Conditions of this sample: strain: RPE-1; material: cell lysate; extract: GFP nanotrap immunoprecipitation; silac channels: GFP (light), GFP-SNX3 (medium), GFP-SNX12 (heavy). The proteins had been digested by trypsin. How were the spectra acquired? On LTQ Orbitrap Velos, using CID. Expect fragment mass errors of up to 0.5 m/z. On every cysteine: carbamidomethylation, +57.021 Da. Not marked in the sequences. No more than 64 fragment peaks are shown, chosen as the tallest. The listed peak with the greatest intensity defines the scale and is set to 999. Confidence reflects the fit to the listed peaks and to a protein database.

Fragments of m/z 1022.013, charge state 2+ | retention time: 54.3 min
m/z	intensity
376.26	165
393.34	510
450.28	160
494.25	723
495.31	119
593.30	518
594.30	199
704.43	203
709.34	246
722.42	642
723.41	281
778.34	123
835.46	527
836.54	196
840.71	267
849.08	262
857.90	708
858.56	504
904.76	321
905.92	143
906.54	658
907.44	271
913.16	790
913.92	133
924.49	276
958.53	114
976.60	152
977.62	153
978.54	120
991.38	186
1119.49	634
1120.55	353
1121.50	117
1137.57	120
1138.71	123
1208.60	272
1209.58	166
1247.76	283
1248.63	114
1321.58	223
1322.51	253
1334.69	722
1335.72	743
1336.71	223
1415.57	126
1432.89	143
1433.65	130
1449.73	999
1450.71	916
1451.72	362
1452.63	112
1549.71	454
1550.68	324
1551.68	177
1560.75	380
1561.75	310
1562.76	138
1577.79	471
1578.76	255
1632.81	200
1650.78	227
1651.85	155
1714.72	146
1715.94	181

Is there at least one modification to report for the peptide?
Yes, the peptide carries a heavy SILAC label on R18.

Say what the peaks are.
[(393.34, "y3"), (494.25, "y4"), (593.30, "y5"), (722.42, "y6"), (835.46, "y7"), (906.54, "y8"), (1247.76, "y11"), (1334.69, "y12"), (1449.73, "y13"), (1577.79, "y14"), (1714.72, "y15"), (857.90, "y15^2+"), (594.30, "b5"), (709.34, "b6"), (924.49, "b8"), (1137.57, "b10"), (1208.60, "b11"), (1321.58, "b12"), (1549.71, "b14"), (1650.78, "b15"), (376.26, "y3-NH3"), (704.43, "y6-H2O"), (1560.75, "y14-NH3"), (849.08, "y15-H2O^2+"), (778.34, "b7-H2O"), (1632.81, "b15-H2O"), (1119.49, "y10 or b10-H2O"), (495.31, "y4 iso1"), (723.41, "y6 iso1"), (836.54, "y7 iso1"), (1209.58, "b11 iso1"), (1248.63, "y11 iso1"), (1335.72, "y12 iso1"), (1550.68, "b14 iso1"), (1561.75, "y14-NH3 iso1"), (1578.76, "y14 iso1"), (1651.85, "b15 iso1")]

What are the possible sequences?
TVQHQDSQVNALEVTPDR[+6.0201]
Confidence in the match: near certain, 99%
Also possible: none found

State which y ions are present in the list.
y3, y4, y5, y6, y7, y8, y11, y12, y13, y14 and y15.

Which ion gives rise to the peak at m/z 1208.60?
The peak at m/z 1208.60 comes from b11, that is, the first 11 residues (TVQHQDSQVNA), charge 1+.